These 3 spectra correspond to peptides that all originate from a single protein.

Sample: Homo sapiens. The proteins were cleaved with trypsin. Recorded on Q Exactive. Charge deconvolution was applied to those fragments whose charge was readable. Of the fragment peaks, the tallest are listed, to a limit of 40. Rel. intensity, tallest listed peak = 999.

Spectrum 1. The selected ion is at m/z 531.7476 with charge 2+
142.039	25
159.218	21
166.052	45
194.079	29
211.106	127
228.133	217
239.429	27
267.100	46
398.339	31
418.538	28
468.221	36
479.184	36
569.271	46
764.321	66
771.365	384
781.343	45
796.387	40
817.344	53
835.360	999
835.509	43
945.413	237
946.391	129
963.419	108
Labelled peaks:
y(1)	166.052
b(2)-NH3	211.106
b(2)	228.133
y(2)	267.100
y(4)	479.184
y(6)	764.321
y(7)-CH4SO	771.365
b(7)	796.387
y(7)-H2O	817.344
y(7)	835.360
y(8)-H2O	945.413
y(8)-NH3	946.391
y(8)	963.419
Shortlist:
* VQAERPDTM(+15.99)	very high, 99%

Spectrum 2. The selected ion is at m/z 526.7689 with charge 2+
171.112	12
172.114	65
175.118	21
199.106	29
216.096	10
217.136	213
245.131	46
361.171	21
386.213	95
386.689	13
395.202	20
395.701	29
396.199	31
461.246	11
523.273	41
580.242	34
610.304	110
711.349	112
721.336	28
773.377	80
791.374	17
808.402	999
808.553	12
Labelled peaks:
internal PT-CO	171.112
y(1)	175.118
internal PT	199.106
a(2)	217.136
b(2)	245.131
y(3)	386.213
y(7)-H2O++	395.701
y(8)++	461.246
y(4)	523.273
y(5)	610.304
y(6)	711.349
y(7)-NH3	791.374
y(7)	808.402
Shortlist:
* MLPTSHPNR	very high, 99%

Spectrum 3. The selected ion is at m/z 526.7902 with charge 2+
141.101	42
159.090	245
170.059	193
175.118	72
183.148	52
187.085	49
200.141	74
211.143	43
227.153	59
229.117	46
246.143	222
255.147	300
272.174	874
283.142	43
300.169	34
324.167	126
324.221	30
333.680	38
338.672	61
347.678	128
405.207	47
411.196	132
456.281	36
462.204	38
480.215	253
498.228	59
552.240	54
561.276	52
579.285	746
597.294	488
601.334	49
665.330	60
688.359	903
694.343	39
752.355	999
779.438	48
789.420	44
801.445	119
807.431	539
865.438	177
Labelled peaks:
y(2)-NH3	229.117
y(2)	246.143
b(3)	324.167
b(7)-H2O++	338.672
b(7)++	347.678
b(4)	411.196
y(4)	456.281
b(5)-H2O	480.215
b(5)	498.228
b(6)-H2O	579.285
b(6)	597.294
b(7)	694.343
a(8)	779.438
b(8)-H2O	789.420
b(8)	807.431
Shortlist:
* SVHSSVPLLN	very high, 99%

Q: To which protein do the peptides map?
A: Acetyl-CoA carboxylase 1 (ACACA, Q13085).